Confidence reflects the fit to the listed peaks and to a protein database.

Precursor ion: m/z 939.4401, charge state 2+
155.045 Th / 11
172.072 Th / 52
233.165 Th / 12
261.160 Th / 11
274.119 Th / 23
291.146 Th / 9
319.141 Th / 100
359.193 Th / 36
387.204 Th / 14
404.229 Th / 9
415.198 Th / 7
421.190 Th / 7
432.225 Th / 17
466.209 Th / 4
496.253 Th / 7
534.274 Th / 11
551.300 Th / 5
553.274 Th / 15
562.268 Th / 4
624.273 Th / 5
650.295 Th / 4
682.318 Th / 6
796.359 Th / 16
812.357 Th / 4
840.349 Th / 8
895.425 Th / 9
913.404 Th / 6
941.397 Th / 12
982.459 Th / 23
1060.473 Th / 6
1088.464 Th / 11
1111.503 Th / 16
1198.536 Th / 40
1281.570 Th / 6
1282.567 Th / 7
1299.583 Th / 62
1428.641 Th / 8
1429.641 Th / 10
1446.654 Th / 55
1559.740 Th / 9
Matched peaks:
359.193,y3
496.253,y4
553.274,y5
682.318,y6
796.359,y7
895.425,y8
982.459,y9
1111.503,y10
1198.536,y11
1299.583,y12
650.295,y12^2
1446.654,y13
1559.740,y14
172.072,b2
319.141,b3
432.225,b4
1281.570,y12-18
1282.567,y12-17
1428.641,y13-18
155.045,b2-17
415.198,b4-17
562.268,b5-17
291.146,a3
404.229,a4
233.165,internal FL-28
261.160,internal FL
1429.641,y13-18 isotope
Rank 1: GNFLFTSESVNEGHPDK
Probability: 0.99
PTMs: none | Molecular formula: C82H120N22O29 | Error: +3.5 ppm | Neutral mass: 1876.866 Da | Residues the ladder does not order: G1-N2, P15-K17

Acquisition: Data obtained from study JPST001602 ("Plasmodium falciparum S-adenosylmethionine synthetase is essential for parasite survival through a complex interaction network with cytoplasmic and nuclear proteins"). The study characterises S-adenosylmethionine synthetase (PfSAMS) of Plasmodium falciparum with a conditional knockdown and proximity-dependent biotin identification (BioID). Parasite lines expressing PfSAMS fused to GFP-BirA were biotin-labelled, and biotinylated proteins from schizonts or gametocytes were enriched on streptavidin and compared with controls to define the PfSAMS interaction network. The sample: organism: Plasmodium falciparum; strain: NF54; extract: streptavidin pull-down of biotinylated proteins; method: nanoLC-MS/MS Orbitrap Exploris 480 DDA positive mode. The proteins were cleaved with trypsin. Peptide fragmentation: HCD.